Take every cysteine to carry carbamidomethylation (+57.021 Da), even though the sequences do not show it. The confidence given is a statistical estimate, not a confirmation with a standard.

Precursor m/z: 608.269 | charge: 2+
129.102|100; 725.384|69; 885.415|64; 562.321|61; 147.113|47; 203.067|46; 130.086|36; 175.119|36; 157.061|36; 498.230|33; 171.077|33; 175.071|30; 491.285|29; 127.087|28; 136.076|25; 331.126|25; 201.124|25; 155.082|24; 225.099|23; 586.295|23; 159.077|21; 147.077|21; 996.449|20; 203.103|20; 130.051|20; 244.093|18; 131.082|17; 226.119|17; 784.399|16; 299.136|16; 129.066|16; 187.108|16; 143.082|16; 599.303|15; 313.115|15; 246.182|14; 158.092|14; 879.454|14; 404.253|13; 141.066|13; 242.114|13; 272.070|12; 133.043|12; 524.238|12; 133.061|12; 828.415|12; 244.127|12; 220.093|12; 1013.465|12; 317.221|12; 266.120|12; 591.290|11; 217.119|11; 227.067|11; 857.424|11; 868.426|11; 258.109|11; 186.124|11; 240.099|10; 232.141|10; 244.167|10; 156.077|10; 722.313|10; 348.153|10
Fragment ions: 147.113 is y1 +K; 246.182 is y2 +V; 317.221 is y3 +A; 404.253 is y4 +S; 491.285 is y5 +S; 562.321 is y6 +A; 725.384 is y7 +Y; 885.415 is y8 +C; 1013.465 is y9 +Q; 203.067 is b2 +SD; 331.126 is b3 +Q; 129.102 is y1-H2O; 130.086 is y1-NH3; 996.449 is y9-NH3; 498.230 is y9-H2O(2+); 313.115 is b3-H2O; 175.071 is a2; 133.043 is Imm-C(cam); 136.076 is Imm-Y
Hits:
#1 SDQCYASSAVK [99%]
Formula: C49H78N14O20S; Share of listed intensity explained: 47%; Order taken from the database: S1-D2

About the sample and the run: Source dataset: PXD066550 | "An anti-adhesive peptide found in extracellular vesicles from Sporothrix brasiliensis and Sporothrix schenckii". In terms of species, the sample is from Sporothrix sp. The enzyme used for digestion was trypsin. Instrument used: Orbitrap Exploris 480. Fragmentation used: HCD.